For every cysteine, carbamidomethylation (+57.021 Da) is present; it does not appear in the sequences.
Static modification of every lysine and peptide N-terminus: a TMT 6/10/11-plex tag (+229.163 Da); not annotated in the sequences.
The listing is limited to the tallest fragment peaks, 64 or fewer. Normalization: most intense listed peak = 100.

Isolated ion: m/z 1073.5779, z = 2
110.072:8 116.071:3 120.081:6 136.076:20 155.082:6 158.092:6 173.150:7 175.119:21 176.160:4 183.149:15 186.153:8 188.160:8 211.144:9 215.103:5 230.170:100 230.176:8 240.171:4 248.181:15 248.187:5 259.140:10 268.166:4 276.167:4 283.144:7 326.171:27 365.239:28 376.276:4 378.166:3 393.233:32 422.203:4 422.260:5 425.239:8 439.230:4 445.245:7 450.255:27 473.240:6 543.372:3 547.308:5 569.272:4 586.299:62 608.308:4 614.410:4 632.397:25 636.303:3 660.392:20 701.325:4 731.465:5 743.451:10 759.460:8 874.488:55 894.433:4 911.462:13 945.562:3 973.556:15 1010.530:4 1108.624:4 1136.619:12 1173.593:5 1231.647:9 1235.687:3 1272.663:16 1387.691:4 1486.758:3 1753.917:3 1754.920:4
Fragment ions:
  175.12 y1
  276.17 y2
  439.23 y3
  586.30 y4
  701.33 y5
  911.46 y7
  1010.53 y8
  1173.59 y9
  1272.66 y10
  1387.69 y11
  1486.76 y12
  1753.92 y15
  393.23 b1
  450.26 b2
  547.31 b3
  660.39 b4
  759.46 b5
  874.49 b6
  973.56 b7
  1136.62 b8
  1235.69 b9
  158.09 y1-NH3
  259.14 y2-NH3
  422.20 y3-NH3
  569.27 y4-NH3
  894.43 y7-NH3
  365.24 a1
  422.26 a2
  632.40 a4
  731.47 a5
  945.56 a7
  1108.62 a8
  155.08 internal-GP
  183.15 internal-PI-CO
  211.14 internal-PI
  215.10 internal-VD
  268.17 internal-GPI
  326.17 internal-PLD
  378.17 internal-DVY
  425.24 internal-PIVD
  473.24 internal-PLDF
  636.30 internal-PLDFY
  120.08 Imm-F
  136.08 Imm-Y
  230.17 cleaved tag
  1754.92 y15 isotope
Call: YGPIVDVYVPLDFYTR
Est. probability: 99%
Mods: only the fixed ones
Molecular formula: C101[13C]4H153N20[15N]O27
Precursor error: +2.9 ppm
Matched intensity: 84%
Backbone bonds with an ion: 14 of 15
Protein: Serine/arginine-rich splicing factor 10 (SRSF10, O75494)
Organism: Homo sapiens

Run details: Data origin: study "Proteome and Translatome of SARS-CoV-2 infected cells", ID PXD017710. This one is from Homo sapiens. Recorded for this sample: run type: fraction series; material: cells; fraction: 5. Proteins were digested with trypsin. Mass spectrometer: Q Exactive HF. Fragmentation method: HCD.